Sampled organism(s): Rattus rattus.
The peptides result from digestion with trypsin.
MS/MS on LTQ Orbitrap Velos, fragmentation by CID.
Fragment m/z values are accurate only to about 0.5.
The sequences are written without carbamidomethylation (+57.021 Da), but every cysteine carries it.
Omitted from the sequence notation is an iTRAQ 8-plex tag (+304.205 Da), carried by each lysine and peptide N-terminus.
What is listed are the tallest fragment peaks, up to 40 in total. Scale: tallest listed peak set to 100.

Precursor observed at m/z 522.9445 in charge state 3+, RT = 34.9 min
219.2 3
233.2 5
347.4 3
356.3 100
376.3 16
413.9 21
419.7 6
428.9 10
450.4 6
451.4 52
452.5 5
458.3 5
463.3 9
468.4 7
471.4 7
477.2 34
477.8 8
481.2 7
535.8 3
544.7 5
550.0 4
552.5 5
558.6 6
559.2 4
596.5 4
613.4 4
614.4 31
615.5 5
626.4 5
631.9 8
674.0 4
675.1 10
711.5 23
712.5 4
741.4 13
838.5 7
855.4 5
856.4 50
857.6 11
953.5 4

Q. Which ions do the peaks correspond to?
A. 451.4 is y1+ +K; 614.4 is y2+ +Y; 711.5 is y3+ +P; 356.3 is y3++; 413.9 is y4++ +D; 471.4 is y5++ +D; 376.3 is b1+ +A; 463.3 is b2+ +S; 626.4 is b3+ +Y; 741.4 is b4+ +D; 856.4 is b5+ +D; 428.9 is b5++; 953.5 is b6+ +P; 477.2 is b6++; 838.5 is b5-H2O+; 468.4 is b6-H2O++; 452.5 is y1+ M+1; 615.5 is y2+ M+1; 712.5 is y3+ M+1; 857.6 is b5+ M+1

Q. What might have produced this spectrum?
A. ASYDDPYK (confidence 99%)

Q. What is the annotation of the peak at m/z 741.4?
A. m/z 741.4, ion b4+, the first 4 residues (ASYD), charge 1+.